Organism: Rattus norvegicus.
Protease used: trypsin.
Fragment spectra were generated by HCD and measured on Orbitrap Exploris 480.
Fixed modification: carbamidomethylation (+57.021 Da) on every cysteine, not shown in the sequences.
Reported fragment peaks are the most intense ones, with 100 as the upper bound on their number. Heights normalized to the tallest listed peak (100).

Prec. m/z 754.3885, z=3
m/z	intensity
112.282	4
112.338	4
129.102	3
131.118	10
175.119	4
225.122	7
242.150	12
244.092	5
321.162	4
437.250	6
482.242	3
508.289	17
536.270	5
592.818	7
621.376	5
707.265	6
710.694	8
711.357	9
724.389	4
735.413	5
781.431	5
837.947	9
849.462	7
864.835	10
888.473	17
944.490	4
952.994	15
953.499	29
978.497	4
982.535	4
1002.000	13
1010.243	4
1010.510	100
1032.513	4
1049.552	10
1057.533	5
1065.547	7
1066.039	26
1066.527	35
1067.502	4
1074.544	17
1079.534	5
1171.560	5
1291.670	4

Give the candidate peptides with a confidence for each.
LQDETNLRLEAENNLAVYR 99%

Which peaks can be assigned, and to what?
| m/z | ion |
|---|---|
| 175.119 | y1 |
| 225.122 | b2-17 |
| 242.150 | b2 |
| 244.092 | internal-QD |
| 321.162 | y2-17 |
| 437.250 | y3 |
| 508.289 | y4 |
| 621.376 | y5 |
| 724.389 | y12^2 |
| 735.413 | y6 |
| 837.947 | y14^2 |
| 849.462 | y7 |
| 888.473 | y15^2 |
| 944.490 | y16-17^2 |
| 952.994 | y16^2 |
| 953.499 | b17-18^2 |
| 978.497 | y8 |
| 1002.000 | y17-17^2 |
| 1010.510 | y17^2 |
| 1032.513 | y9-17 |
| 1049.552 | y9 |
| 1065.547 | y18-18^2 |
| 1066.039 | y18-17^2 |
| 1074.544 | y18^2 |
| 1291.670 | y11 |

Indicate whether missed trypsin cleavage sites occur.
Total missed: 1 (after R8).

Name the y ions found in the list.
y1, y3, y4, y5, y6, y7, y8, y9, y11, y12, y14, y15, y16, y17 and y18.